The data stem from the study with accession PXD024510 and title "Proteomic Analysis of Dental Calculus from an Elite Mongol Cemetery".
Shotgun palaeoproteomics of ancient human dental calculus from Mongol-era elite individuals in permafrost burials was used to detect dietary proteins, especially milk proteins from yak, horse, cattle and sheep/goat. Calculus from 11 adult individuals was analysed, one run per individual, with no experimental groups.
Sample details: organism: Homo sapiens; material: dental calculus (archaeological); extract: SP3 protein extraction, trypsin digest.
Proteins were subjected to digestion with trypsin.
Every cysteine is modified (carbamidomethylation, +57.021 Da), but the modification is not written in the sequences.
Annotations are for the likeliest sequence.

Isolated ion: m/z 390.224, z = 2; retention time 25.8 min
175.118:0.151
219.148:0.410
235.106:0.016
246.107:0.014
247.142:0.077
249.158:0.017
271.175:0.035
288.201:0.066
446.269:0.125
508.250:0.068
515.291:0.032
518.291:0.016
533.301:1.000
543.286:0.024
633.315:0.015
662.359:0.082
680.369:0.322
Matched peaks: {"175.118": "y1 +R", "288.201": "y2 +L", "446.269": "y4 +GT", "533.301": "y5 +S", "680.369": "y6 +F", "247.142": "b2 +VF", "271.175": "y2-NH3", "515.291": "y5-H2O", "662.359": "y6-H2O", "219.148": "a2", "235.106": "int(FS)", "246.107": "int(SGT)"}
Suggested sequence: VFSGTLR (98%)
Mods: none
Matched intensity: 94%
Bonds covered: 5 of 6
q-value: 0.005
Neutral mass: 778.433 Da
Order taken from the database: G4-T5